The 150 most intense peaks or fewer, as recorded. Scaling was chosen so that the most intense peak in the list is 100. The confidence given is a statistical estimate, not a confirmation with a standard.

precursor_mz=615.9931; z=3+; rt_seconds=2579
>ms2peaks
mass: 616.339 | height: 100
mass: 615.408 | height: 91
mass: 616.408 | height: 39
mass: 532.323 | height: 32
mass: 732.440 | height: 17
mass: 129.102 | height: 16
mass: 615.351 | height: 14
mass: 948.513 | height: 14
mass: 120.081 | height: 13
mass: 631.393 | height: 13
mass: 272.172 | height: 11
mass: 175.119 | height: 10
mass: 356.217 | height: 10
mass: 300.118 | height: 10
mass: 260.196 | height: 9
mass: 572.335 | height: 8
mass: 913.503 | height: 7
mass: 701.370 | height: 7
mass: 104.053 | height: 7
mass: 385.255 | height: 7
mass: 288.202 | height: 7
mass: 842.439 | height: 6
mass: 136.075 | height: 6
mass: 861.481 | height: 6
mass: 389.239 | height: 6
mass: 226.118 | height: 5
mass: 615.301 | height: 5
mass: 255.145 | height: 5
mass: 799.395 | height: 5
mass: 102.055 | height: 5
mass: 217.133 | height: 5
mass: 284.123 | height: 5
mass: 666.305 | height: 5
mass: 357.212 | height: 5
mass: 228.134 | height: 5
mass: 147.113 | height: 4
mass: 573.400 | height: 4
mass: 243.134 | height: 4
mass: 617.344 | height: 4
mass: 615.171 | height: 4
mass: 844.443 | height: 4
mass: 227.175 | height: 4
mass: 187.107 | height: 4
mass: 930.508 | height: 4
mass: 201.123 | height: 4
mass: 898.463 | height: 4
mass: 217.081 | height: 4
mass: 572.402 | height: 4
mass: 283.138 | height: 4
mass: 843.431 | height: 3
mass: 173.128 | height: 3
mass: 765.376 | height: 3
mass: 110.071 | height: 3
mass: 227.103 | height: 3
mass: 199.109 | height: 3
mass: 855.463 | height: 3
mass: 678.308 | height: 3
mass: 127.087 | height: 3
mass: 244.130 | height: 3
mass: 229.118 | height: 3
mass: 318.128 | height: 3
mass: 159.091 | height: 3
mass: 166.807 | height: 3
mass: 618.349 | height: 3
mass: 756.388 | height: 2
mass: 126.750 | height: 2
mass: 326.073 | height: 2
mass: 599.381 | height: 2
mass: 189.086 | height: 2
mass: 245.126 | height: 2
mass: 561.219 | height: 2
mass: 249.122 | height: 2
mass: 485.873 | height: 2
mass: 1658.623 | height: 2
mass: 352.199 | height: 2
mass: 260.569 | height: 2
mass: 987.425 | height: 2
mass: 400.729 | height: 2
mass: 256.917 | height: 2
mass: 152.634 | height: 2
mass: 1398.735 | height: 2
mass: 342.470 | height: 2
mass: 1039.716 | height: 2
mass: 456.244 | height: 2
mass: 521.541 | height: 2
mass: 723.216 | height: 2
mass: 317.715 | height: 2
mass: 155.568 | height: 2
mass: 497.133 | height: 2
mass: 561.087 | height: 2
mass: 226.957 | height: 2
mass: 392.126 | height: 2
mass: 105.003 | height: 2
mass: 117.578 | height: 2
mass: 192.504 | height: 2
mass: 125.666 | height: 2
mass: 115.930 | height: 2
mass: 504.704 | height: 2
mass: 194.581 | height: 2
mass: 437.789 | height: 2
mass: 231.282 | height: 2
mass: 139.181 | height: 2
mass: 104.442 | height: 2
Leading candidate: (+43.01)-N(+0.98)GKPVTTGVSETVFLPR, probability 99%
Modified residues: carbamylation on the N-terminus and deamidation on N1
Intensity explained: 24%
Backbone bonds with an ion: 9 of 16
Fragment annotation: imm. E = 102.055; imm. F = 120.081; y1 = 175.119; GVS-H2O internal = 226.118; GVS internal = 244.130; y2-NH3 = 255.145; y2 = 272.172; SET-H2O internal = 300.118; SET internal = 318.128; y3 = 385.255; PVTTG internal = 456.244; y4 = 532.323; y5 = 631.393; y6 = 732.440; b8 = 799.395; y7 = 861.481; b9 = 898.463; y8-H2O = 930.508; y8 = 948.513

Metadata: The sample comes from Homo sapiens. Conditions of this sample: clinical group: histologically normal; time: adult; material: monocytes; extract: basic reversed-phase peptide fractionation; method: basic reversed-phase fractionation, LTQ Orbitrap Velos; fraction: 11. Peptides were generated by digestion with trypsin. The data were collected using HCD fragmentation.